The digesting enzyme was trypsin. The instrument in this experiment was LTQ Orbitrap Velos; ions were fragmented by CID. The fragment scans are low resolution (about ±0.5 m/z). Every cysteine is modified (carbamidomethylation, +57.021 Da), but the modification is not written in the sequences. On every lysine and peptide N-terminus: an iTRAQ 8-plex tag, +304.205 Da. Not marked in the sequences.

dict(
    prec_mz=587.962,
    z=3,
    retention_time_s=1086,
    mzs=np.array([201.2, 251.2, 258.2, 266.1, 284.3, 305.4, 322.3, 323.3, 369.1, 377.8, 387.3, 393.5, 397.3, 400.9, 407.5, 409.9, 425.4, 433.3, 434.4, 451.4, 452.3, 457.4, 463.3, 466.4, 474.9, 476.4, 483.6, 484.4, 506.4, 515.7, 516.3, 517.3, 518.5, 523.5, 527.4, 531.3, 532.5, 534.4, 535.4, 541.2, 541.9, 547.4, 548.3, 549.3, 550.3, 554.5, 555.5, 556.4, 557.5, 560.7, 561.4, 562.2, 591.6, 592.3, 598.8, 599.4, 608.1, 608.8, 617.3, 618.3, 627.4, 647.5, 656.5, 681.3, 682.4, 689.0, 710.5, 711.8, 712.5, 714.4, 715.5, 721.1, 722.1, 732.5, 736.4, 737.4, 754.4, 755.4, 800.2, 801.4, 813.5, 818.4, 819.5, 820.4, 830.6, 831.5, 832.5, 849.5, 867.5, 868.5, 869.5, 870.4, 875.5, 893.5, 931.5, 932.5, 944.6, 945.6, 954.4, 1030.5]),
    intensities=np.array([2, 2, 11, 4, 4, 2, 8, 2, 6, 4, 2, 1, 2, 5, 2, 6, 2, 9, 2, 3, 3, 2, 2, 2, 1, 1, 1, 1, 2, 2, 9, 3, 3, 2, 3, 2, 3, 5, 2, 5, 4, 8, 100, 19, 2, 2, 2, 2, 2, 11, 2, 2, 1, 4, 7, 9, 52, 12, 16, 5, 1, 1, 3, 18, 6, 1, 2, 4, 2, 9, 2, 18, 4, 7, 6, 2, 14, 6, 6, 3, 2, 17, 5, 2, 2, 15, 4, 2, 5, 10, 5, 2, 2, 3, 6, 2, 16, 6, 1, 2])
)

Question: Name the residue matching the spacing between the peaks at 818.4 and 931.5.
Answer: Gap of 113.1 observed, consistent with residue mass 113.1 for leucine or isoleucine (L/I).

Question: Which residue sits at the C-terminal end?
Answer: That is arginine (R).

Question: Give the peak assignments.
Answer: 322.3 is y2+ +M(+15.99)R, 451.4 is y3+ +E, 681.3 is y5+ +TE, 818.4 is y6+ +H, 409.9 is y6++, 931.5 is y7+ +L, 466.4 is y7++, 608.1 is y10++ +PSV, 433.3 is b1+ +Q, 548.3 is b2+ +D, 732.5 is b4+ +PS, 831.5 is b5+ +V, 944.6 is b6+ +L, 721.1 is b10++, 714.4 is b4-H2O+, 434.4 is b1+ M+1, 549.3 is b2+ M+1, 682.4 is y5+ M+1, 819.5 is y6+ M+1, 832.5 is b5+ M+1, 932.5 is y7+ M+1, 945.6 is b6+ M+1

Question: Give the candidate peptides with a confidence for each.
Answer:
1) QDPSVLHTEEM(+15.99)R (0.99)

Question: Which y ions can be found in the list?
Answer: y2, y3, y5, y6, y7 and y10.

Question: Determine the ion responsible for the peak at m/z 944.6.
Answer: Identity of m/z 944.6: b6+ - the first 6 residues (QDPSVL), charge 1+.

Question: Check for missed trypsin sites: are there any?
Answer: Zero missed sites.

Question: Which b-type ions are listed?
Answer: b1, b2, b4, b5, b6 and b10.